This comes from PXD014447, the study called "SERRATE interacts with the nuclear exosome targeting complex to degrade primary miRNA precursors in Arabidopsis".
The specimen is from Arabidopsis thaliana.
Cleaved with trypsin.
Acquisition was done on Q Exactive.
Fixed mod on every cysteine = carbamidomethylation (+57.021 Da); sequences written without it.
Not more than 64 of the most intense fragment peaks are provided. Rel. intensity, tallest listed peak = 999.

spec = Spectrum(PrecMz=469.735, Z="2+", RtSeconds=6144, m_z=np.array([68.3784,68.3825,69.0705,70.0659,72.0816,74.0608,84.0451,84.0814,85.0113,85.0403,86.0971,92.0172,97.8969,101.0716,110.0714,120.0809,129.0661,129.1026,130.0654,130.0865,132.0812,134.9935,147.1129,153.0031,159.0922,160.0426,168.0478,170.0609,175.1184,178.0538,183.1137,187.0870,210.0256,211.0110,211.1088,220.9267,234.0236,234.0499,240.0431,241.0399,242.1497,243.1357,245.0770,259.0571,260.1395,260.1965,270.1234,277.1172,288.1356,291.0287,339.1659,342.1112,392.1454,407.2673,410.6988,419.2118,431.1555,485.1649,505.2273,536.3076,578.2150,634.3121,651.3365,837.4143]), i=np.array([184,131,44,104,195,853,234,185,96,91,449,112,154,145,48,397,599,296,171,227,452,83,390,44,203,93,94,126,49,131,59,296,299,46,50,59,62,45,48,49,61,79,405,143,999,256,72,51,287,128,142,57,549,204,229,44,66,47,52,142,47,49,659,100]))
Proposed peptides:
1. TWDEFIK | secure, 99%
Mods: none
Monoisotopic mass: 937.4545 Da
Intensity explained: 60%
Neutral mass: 937.455 Da
Assigned peaks:
a2: 260.14
a1: 74.06
y5: 651.34
internal-DEF: 392.15
immonium L/I: 86.10
internal-DE: 245.08
immonium F: 120.08
y1: 147.11
y1-18: 129.10
b2: 288.14
y2: 260.20
immonium E-18: 84.05
y6-17^2+: 410.70
y1-17: 130.09
y3: 407.27
immonium W: 159.09
immonium K-17: 84.08
y4: 536.31
y6: 837.41
b2-18: 270.12
internal-WDE: 431.16
internal-DEFI: 505.23
internal-EF: 277.12
y5-17: 634.31
y6^2+: 419.21